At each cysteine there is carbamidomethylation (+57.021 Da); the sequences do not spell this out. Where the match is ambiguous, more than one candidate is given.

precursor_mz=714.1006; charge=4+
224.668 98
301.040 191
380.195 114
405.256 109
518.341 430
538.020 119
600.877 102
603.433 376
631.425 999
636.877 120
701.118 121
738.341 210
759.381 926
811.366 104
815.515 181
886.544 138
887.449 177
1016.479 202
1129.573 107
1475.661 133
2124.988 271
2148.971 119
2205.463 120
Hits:
  R[Label:13C(6)]LELLPSAES[Phospho]PVCWLEQPESHQR[Label:13C(6)]	90%
Formula: C108[13C]12H190N35O41PS; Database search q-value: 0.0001
Ion assignments: y6^2 = 380.20, b3 = 405.26, b4 = 518.34, a5 = 603.43, b5 = 631.43, y11^2 = 738.34, y6 = 759.38, b7 = 815.52, b8 = 886.54, y7 = 887.45, y8 = 1016.48, y9 = 1129.57, y11 = 1475.66, y18-H3PO4 = 2124.99

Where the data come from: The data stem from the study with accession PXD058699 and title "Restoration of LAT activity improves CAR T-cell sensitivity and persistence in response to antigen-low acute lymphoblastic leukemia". Organism(s): Homo sapiens. The sample was digested using trypsin. Recorded on Q Exactive HF-X. Charge deconvolution was applied to those fragments whose charge was readable.